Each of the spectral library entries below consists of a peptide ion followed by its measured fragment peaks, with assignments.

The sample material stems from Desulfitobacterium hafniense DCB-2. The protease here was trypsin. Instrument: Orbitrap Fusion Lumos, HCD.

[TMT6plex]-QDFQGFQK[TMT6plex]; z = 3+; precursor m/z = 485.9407
101.072 8 imm. Q
103.055 1
120.081 79 imm. F
120.085 1
165.103 3
173.151 1
176.161 1
177.103 10 internal-GF-CO
186.088 1 internal-QG
205.098 1 internal-GF
230.172 22 whole tag
235.109 1
243.667 6
244.159 6 y2-NH3²⁺
247.198 1
276.136 2 internal-FQ
279.152 1
296.670 4
310.668 1
330.236 4 a1
331.257 1
358.231 16 b1
373.242 1
375.258 1
376.278 45 y1
401.237 2
401.274 3
403.209 2
456.232 2 b2-NH3
458.259 2
472.256 2
473.259 100 b2
504.338 47 y2
571.344 1
592.333 10 a3
619.344 2
620.328 29 b3
637.355 13
651.407 8 y3
691.402 2 y4-NH3
708.429 18 y4
720.392 7 a4
748.387 17 b4
760.387 5
777.414 2 a5
788.383 8 b5-NH3
802.435 1
805.409 26 b5
819.462 2 y5-NH3
907.457 2
924.483 2
Chance of being right: 0.99

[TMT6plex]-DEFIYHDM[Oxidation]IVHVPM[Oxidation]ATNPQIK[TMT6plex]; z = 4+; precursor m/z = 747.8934
110.072 44 imm. H
115.087 7
136.076 11 imm. Y
153.103 7
181.098 10
198.124 5 internal-PQ-CO
209.140 9 internal-VH-CO
226.119 20 internal-PQ
230.171 18 whole tag
237.135 8 internal-VH
245.096 31 internal-PM[Oxidation]
306.109 9
316.134 11 internal-PM[Oxidation]A
335.172 6
345.199 7 b1
349.228 9 y4-NH3²⁺
357.741 19 y4²⁺
376.277 65 y1
397.736 7
399.171 15
467.227 7
474.242 13 b2
489.362 63 y2
517.763 8 b6²⁺
531.225 11 internal-PM[Oxidation]ATN
549.270 9 b11³⁺
575.276 48 b7²⁺
593.316 6 a3
600.394 17 y3-NH3
612.282 6
616.795 31
617.421 25 y3
621.311 33 b3
648.794 67 b8²⁺
659.340 11
673.337 15
679.437 7
691.339 30
705.337 38 b9²⁺
706.399 9 a4
714.474 100 y4
722.872 17
734.395 41 b4
740.873 12
754.871 50 b10²⁺
777.404 11
791.401 18
809.403 14
823.400 35 b11²⁺
826.938 6
828.516 11 y5
840.935 8
858.937 8
869.463 7 a5
872.934 13 b12²⁺
897.458 39 b5
1000.602 6 y7
1034.517 6 b6
1149.544 16 b7
1232.581 6 b8-CH4SO
1345.666 7 b9-CH4SO
1409.662 5 b9
1444.733 9 b10-CH4SO
1508.730 8 b10
Chance of being right: 0.99

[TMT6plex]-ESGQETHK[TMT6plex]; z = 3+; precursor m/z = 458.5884
101.071 4 imm. Q
102.055 14 imm. E
110.072 46 imm. H
156.077 6
166.062 2
167.082 2
167.093 4
178.252 4
185.093 3
186.088 2 internal-GQ
195.077 2
195.088 3
211.120 3 internal-TH-CO
213.088 4
222.088 2
230.171 46 whole tag
230.178 3
234.169 3
239.115 6 internal-TH
241.083 5
248.167 4
257.172 50 y2²⁺
273.121 3 internal-SGQ
298.691 3 y3-H2O²⁺
307.696 11 y3²⁺
313.245 2
330.272 2
331.220 5 a1
355.210 2
359.215 18 b1
359.251 3 y1-NH3
363.213 4 y4-H2O²⁺
376.278 100 y1
386.262 4
418.252 4 a2
427.734 2 y5-NH3²⁺
428.236 6 b2-H2O
446.247 18 b2
452.584 5 precursor-H2O³⁺
452.918 5 precursor-H2O³⁺+i
475.274 6 a3
485.258 5 b3-H2O
503.269 44 b3
508.275 2 y7²⁺
508.749 3
513.338 56 y2
520.296 37
596.375 3 y3-H2O
600.308 2
603.333 25 a4
608.315 2
608.816 3
614.386 19 y3
631.328 55 b4
715.350 3
725.418 3 y4-H2O
732.376 20 a5
743.346 4 b5-NH3
743.429 7 y4
760.371 40 b5
817.394 5
833.424 8 a6
843.409 8 b6-H2O
861.419 13 b6
Chance of being right: 0.99

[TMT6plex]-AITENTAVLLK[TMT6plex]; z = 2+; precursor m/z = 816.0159
136.076 4
156.018 4
175.157 4
176.160 5
178.252 47
188.160 4
230.171 100 whole tag
230.177 8
232.299 4
251.106 5
272.162 5 internal-TAV
273.214 29 a1
284.199 4 internal-AVL
301.209 79 b1
345.143 4 internal-TEN
376.278 60 y1
386.300 13 a2
414.294 39 b2
433.299 7
471.315 5
489.363 32 y2
499.218 5
515.343 20 b3
530.515 4
599.273 9
602.448 41 y3
616.390 5 a4
644.385 29 b4
670.342 6
698.341 13
701.517 15 y4
730.434 6 a5
758.429 26 b5
772.555 16 y5
783.439 4
784.435 7
807.503 7 precursor-NH3²⁺
811.427 13
812.430 16
820.523 5
831.482 17 a6
841.463 10 b6-H2O
859.477 35 b6
873.601 10 y6
886.488 7
902.521 9 a7
910.495 8
911.500 10
912.503 10 b7-H2O
930.514 64 b7
987.645 13 y7
1001.588 6 a8
1010.563 5
1012.558 5 b8-NH3
1029.582 40 b8
1111.615 6
1116.691 8 y8
1125.639 6 b9-NH3
1142.667 28 b9
1217.734 16 y9
1255.751 8 b10
1330.821 6 y10
1472.897 9
1473.894 10
Chance of being right: 0.99

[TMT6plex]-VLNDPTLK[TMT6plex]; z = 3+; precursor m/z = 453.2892
102.056 5
120.081 4
136.076 4
153.103 4
161.093 2
166.087 5
171.114 24 internal-PT-CO
173.150 3
176.161 2
181.098 10 internal-PT-H2O
186.154 3
188.161 2
189.088 5
196.061 2
197.129 6
199.109 12 internal-PT
230.171 54 whole tag
235.109 2
253.119 4
254.123 6
258.193 2
268.130 3
269.134 4
270.136 4
274.642 12
301.245 20 a1
322.250 3
329.240 54 b1
331.256 3
359.215 5
359.251 3 y1-NH3
376.278 100 y1
414.330 4 a2
415.223 2
435.335 13
442.325 40 b2
443.284 5
445.263 3
447.315 4
459.352 3
473.258 23
489.253 2
489.362 66 y2
504.337 9
528.373 8 a3
540.304 10
543.311 3
548.276 12
556.368 43 b3
558.347 7
572.400 4 y3-H2O
573.396 6
586.342 10
590.410 31 y3
599.410 9
600.395 29
654.369 13 b4-NH3
669.451 5 y4-H2O
671.395 98 b4
687.463 7 y4
715.385 3
851.485 6 b6-H2O
869.495 2 b6
924.482 5
Chance of being right: 0.99